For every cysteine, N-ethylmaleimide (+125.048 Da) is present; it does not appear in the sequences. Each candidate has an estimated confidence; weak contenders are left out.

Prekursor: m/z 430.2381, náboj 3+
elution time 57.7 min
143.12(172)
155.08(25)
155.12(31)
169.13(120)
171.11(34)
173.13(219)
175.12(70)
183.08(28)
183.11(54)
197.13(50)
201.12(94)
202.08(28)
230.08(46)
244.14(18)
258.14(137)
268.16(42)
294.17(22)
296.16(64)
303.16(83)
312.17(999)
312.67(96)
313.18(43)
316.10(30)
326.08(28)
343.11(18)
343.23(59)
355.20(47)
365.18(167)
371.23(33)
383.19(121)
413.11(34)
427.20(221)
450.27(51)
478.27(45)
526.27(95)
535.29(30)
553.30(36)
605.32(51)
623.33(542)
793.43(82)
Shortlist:
1. [Glu->pyro-Glu]-EALSIGIPVDHR (75%)
Annotation:
ion	m/z
y5	623.33
y3	427.20
internal LS-CO	173.13
internal IG-CO	143.12
b4-H2O	365.18
internal SIG	258.14
b4	383.19
internal PV-CO	169.13
y4	526.27
internal LS	201.12
y5-H2O^2+	303.16
y7	793.43
y1	175.12
b3	296.16
internal LS-H2O	183.11
y5-H2O	605.32
internal PV	197.13
a4	355.20
b5-H2O	478.27
a3	268.16
b6	553.30
internal IG	171.11
internal LSIG	371.23
b6-H2O	535.29
b2	183.08
a2	155.08
y2-H2O	294.17

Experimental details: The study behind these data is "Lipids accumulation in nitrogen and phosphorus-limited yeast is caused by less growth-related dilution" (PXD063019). The study's record names Yarrowia lipolytica and Rhodotorula toruloides. Experimental condition: strain: IFO0880; material: cells; method: label-free data-dependent acquisition, Orbitrap Fusion Lumos. For digestion, trypsin was used. Fragmentation was done with HCD.